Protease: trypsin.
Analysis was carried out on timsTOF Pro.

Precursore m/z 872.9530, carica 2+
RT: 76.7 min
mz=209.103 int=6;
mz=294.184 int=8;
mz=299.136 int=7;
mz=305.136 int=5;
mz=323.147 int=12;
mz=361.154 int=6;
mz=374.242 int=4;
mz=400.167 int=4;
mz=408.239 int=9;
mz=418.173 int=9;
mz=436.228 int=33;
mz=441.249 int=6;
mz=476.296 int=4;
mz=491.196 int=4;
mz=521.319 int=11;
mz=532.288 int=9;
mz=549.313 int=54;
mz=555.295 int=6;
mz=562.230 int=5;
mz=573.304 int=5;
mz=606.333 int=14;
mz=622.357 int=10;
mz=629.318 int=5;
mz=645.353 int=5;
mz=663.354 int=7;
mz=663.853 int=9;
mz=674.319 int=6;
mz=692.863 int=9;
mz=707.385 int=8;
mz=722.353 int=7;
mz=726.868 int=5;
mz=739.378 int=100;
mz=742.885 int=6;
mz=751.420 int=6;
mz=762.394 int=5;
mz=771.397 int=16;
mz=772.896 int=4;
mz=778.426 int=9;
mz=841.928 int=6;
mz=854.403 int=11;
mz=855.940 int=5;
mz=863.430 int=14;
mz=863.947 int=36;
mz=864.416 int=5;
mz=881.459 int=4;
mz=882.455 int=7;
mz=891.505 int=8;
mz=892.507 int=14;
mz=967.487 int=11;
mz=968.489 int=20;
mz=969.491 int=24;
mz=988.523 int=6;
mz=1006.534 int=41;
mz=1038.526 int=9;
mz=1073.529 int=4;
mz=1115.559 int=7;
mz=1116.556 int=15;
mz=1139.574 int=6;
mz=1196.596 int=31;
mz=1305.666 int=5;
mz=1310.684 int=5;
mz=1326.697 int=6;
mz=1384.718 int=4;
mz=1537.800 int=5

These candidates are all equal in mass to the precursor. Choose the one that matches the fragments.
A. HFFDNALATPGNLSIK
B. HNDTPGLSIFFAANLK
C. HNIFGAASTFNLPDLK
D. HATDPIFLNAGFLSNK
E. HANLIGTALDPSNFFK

Candidate E, HANLIGTALDPSNFFK.

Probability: 99%
Peak assignments: [(209.103, "b2"), (294.184, "y2"), (299.136, "internal PSN"), (305.136, "b3-H2O"), (323.147, "b3"), (436.228, "b4"), (441.249, "y3"), (521.319, "a5"), (532.288, "b5-NH3"), (549.313, "b5"), (555.295, "y4"), (606.333, "b6"), (707.385, "b7"), (722.353, "y6-NH3"), (739.378, "y6"), (778.426, "b8"), (854.403, "y7"), (863.947, "precursor-H2O++"), (891.505, "b9"), (967.487, "y8"), (988.523, "b10-H2O"), (1006.534, "b10"), (1038.526, "y9"), (1139.574, "y10"), (1196.596, "y11")]